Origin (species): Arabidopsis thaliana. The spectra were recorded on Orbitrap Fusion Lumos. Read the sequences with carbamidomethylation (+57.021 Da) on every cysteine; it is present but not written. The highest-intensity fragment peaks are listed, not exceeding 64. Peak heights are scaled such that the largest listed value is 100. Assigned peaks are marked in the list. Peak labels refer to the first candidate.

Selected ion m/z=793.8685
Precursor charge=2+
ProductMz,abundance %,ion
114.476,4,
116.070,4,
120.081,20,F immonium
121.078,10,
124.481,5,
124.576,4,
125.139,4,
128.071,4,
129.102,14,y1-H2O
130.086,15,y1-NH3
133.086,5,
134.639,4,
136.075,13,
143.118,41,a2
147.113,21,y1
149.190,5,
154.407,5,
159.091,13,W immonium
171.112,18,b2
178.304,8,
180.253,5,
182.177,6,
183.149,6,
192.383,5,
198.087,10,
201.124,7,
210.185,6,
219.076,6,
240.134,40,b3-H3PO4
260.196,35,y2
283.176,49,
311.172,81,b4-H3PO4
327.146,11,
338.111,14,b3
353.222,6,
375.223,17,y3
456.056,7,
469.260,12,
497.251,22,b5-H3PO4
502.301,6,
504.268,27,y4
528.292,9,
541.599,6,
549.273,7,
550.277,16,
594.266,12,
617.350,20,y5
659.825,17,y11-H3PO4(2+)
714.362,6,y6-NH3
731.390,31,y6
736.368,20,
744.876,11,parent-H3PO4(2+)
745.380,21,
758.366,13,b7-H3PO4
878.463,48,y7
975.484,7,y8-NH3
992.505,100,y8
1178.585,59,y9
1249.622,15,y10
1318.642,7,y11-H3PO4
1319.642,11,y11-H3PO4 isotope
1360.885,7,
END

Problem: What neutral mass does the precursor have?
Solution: Neutral mass: 1585.722 Da; formula: (m/z − 1.00728) × 2.

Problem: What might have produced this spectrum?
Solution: GIS[Phospho]AWNFNLEDLK
Est. probability: 99%

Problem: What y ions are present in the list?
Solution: y1, y2, y3, y4, y5, y6, y7, y8, y9 and y10.

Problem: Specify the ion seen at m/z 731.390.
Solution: m/z 731.390, ion y6, the last 6 residues (NLEDLK), charge 1+.

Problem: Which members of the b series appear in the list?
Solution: b2 and b3.